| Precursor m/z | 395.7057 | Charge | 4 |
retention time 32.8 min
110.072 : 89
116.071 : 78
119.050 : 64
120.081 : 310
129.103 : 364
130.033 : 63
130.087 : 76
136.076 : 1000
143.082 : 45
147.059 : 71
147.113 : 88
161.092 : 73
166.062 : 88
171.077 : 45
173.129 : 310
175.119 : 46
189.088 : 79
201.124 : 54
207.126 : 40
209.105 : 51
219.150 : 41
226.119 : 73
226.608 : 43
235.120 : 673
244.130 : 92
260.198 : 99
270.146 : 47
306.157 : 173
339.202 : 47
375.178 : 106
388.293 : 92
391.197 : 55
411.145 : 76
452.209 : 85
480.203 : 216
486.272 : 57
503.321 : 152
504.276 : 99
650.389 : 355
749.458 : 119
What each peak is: 147.113 = y1 | 260.198 = y2 | 388.293 = y3 | 503.321 = y4 | 650.389 = y5 | 749.458 = y6 | 235.120 = b2 | 306.157 = b3 | 480.203 = b4 | 129.103 = y1-H2O | 130.087 = y1-NH3 | 207.126 = a2 | 452.209 = a4 | 161.092 = internal-ST-CO | 171.077 = internal-ST-H2O | 173.129 = internal-TV-CO | 189.088 = internal-ST | 201.124 = internal-TV | 209.105 = internal-HA | 244.130 = internal-DK | 391.197 = internal-FDK | 110.072 = imm. H | 120.081 = imm. F | 136.076 = imm. Y
Candidates:
* PHAC[Propionamide]YSTVFDKLK [very high]
Molecular formula: C72H110N18O20S
Monoisotopic mass: 1578.7864 Da
Precursor error: +4.6 ppm
Backbone bonds with an ion: 9 of 12
Protein: Albumin (ALB, P02769)
Precursor neutral mass: 1578.794 Da
Peptide ends: one end was not made by the enzyme
Order taken from the database: P1-H2, Y5-T7

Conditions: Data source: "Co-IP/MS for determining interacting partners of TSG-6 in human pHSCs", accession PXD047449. The sample was sourced from Homo sapiens. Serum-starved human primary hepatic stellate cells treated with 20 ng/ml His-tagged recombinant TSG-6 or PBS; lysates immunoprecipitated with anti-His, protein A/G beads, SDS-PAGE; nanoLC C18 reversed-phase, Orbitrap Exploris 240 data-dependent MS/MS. Recorded for this sample: material: primary hepatic stellate cells; treatment: vehicle (PBS); time: 1 h; extract: anti-His tag co-immunoprecipitation. Protease for the digest: trypsin. Fragmentation type: HCD.